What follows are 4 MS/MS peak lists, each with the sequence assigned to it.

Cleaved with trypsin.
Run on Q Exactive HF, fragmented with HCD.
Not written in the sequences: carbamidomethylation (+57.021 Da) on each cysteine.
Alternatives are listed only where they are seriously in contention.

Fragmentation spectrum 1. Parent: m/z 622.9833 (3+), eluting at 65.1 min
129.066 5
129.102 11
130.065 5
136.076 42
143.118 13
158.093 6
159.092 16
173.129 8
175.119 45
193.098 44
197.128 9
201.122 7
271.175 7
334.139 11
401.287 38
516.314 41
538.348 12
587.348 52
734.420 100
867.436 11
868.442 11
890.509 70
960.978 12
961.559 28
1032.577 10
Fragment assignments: 175.119 y1; 401.287 y3; 516.314 y4; 587.348 y5; 734.420 y6; 890.509 y8; 1032.577 y10; 158.093 y1-NH3; 271.175 y2-NH3; 193.098 a2; 129.066 int GA; 173.129 int VT-CO; 201.122 int VT; 334.139 int FAD; 136.076 immonium Y
Sequence: GYGAGNDVTAAGVFADLLR
P(correct): 0.90
Theoretical neutral mass: 1865.9272 Da; Mass error: +0.5 ppm; Backbone bonds with an ion: 7 of 18; Order not fixed by the main ion series: G1-T9, G12-V13

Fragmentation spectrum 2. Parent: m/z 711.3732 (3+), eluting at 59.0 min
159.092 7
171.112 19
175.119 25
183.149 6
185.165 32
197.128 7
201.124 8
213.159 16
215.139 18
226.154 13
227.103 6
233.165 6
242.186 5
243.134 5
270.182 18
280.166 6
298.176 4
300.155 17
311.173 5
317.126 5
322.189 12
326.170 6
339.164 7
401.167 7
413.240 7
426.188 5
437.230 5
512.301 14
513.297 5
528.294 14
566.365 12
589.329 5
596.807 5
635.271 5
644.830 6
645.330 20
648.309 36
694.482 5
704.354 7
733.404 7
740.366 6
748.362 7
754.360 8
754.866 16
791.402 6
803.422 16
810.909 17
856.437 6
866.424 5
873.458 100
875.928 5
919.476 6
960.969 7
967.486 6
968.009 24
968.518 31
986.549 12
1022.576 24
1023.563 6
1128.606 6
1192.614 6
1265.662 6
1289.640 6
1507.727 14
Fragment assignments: 175.119 y1; 648.309 y5; 873.458 y7; 437.230 y7(2+); 986.549 y8; 1507.727 y13; 754.360 y13(2+); 810.909 y14(2+); 213.159 b2; 270.182 b3; 512.301 b5; 856.437 y7-NH3; 968.518 y8-H2O; 866.424 y15-H2O(2+); 185.165 a2; 242.186 a3; 171.112 int LG; 215.139 int LE-CO; 226.154 int PK; 243.134 int LE; 300.155 int GLE; 413.240 int LGLE
Sequence: VLGLELGADDYLPKPFNDR
P(correct): 0.90
Theoretical neutral mass: 2131.0950 Da; Mass error: +1.3 ppm; Backbone bonds with an ion: 8 of 18; Order not fixed by the main ion series: V1-L2, L4-E5, G7-Y11, P13-K14, P15-D18

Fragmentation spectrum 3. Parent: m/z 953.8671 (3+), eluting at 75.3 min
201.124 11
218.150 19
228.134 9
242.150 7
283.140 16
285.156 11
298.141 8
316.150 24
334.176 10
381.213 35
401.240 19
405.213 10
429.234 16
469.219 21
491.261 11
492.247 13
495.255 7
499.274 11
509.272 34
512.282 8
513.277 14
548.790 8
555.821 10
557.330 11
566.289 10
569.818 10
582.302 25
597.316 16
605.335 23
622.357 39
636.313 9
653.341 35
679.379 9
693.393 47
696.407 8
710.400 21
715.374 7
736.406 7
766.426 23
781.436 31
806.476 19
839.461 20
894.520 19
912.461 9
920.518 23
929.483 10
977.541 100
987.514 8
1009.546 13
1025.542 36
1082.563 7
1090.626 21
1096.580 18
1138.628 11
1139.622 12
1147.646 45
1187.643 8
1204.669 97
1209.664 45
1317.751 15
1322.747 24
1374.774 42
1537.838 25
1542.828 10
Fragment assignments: 218.150 y2; 381.213 y3; 509.272 y4; 622.357 y5; 693.393 y6; 806.476 y7; 920.518 y8; 977.541 y9; 1090.626 y10; 1147.646 y11; 1204.669 y12; 1317.751 y13; 1374.774 y14; 1537.838 y15; 201.124 b2; 316.150 b3; 429.234 b4; 557.330 b5; 839.461 b8; 1025.542 b9; 513.277 b9(2+); 1138.628 b10; 569.818 b10(2+); 1209.664 b11; 605.335 b11(2+); 1322.747 b12; 1542.828 b14; 491.261 y4-H2O; 492.247 y4-NH3; 1187.643 y12-NH3; 679.379 y14-NH3(2+); 298.141 b3-H2O; 401.240 a4; 228.134 int NL; 242.150 int LQ; 283.140 int PGQ; 285.156 int LGN; 334.176 int IYG; 405.213 int LQY; 469.219 int PGQW; 582.302 int PGQWI; 653.341 int PGQWIA; 1139.622 b10 M+1
Sequence: ISDIKPGQWIAIYGLGGLGNLALQYAK
P(correct): 0.99
Theoretical neutral mass: 2858.5695 Da; Mass error: +3.5 ppm; Backbone bonds with an ion: 22 of 26; Order not fixed by the main ion series: I1-S2, P6-Q8, A26-K27

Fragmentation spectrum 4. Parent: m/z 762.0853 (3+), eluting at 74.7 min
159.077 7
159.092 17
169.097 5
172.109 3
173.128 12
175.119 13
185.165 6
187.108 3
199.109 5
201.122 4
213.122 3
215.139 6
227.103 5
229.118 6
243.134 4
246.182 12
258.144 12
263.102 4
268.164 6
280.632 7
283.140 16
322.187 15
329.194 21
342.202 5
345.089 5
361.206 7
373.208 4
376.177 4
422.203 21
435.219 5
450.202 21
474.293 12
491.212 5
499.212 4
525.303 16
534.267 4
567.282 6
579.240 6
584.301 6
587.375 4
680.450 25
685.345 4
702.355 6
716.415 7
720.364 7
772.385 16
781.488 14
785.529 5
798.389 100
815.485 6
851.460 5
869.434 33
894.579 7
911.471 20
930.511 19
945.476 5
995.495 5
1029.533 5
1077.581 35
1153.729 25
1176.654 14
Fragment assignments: 246.182 y2; 361.206 y3; 474.293 y4; 587.375 y5; 716.415 y6; 815.485 y7; 930.511 y8; 1077.581 y9; 1176.654 y10; 159.077 b2; 258.144 b3; 525.303 b6; 268.164 int PGI; 283.140 int PAN; 342.202 int VEL; 491.212 int FDVE; 584.301 int PANSTL
Sequence: TGVPGIPANSTLVFDVELLDVK
P(correct): 0.99
Theoretical neutral mass: 2283.2362 Da; Mass error: -0.9 ppm; Backbone bonds with an ion: 12 of 21; Order not fixed by the main ion series: T1-G2, P4-I6, P7-L12, V21-K22